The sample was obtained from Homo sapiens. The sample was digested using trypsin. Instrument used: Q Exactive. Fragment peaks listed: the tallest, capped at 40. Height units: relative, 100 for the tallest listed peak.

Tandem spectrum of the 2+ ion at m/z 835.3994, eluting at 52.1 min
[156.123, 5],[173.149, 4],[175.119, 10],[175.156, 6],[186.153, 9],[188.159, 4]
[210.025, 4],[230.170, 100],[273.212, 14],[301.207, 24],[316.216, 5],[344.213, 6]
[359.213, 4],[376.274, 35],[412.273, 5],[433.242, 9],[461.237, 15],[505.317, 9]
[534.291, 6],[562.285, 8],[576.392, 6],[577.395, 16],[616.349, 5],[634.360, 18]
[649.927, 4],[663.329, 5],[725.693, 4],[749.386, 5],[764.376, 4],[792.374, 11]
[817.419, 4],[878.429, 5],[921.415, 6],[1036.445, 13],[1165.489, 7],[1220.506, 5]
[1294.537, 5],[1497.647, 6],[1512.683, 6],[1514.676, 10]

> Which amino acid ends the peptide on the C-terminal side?
Lysine, symbol K.

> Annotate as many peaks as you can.
376.274 is y1, 505.317 is y2, 634.360 is y3, 749.386 is y4, 878.429 is y5, 301.207 is b1, 461.237 is b2, 562.285 is b3, 663.329 is b4, 792.374 is b5, 921.415 is b6, 1036.445 is b7, 1165.489 is b8, 1294.537 is b9, 616.349 is y3-H2O, 273.212 is a1, 433.242 is a2, 534.291 is a3, 764.376 is a5, 230.170 is whole tag

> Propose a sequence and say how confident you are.
[+229.1629]-AC[+57.0215]TTEEDQ[+0.9840]EK[+229.1629], 99%

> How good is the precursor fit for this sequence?
By calculation the m/z is 835.4032, which means an error of -4.5 ppm.

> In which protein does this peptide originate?
GMP synthase [glutamine-hydrolyzing] (GMPS, P49915), residues 488 to 497.

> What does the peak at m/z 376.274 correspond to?
m/z 376.274 is y1: the last residue (K), charge 1+.

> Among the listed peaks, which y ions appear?
y1, y2, y3, y4 and y5.